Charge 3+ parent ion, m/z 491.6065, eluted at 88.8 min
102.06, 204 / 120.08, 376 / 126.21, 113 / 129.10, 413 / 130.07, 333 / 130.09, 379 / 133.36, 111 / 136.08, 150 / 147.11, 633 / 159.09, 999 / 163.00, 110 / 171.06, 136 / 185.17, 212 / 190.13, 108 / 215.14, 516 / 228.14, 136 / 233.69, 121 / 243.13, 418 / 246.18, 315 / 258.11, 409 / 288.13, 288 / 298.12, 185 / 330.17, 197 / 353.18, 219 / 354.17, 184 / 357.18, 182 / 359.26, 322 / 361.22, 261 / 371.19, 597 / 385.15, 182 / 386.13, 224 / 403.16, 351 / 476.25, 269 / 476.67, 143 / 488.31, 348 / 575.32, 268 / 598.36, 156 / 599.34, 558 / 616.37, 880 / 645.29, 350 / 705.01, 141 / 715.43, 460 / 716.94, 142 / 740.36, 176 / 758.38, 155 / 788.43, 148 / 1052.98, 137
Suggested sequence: LEWTDLVQELVK 0.99
PTMs: none; Chemical formula: C68H109N15O21; Calculated monoisotopic mass: 1471.7922 Da; Error: +3.7 ppm; Explained intensity: 72%
Fragment ions: 102.06 -> imm. E, 129.10 -> y1-H2O, 130.09 -> y1-NH3, 147.11 -> y1, 159.09 -> imm. W, 215.14 -> a2, 228.14 -> internal-VQ, 243.13 -> b2, 246.18 -> y2, 258.11 -> internal-QE, 288.13 -> internal-WT, 330.17 -> internal-TDL, 353.18 -> internal-QEL-H2O, 357.18 -> internal-VQE, 359.26 -> y3, 371.19 -> internal-QEL, 385.15 -> internal-WTD-H2O, 403.16 -> internal-WTD, 488.31 -> y4, 598.36 -> y5-H2O, 599.34 -> y5-NH3, 616.37 -> y5, 645.29 -> b5, 715.43 -> y6, 740.36 -> b6-H2O, 758.38 -> b6

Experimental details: For digestion, trypsin was used. Fragmentation type: HCD.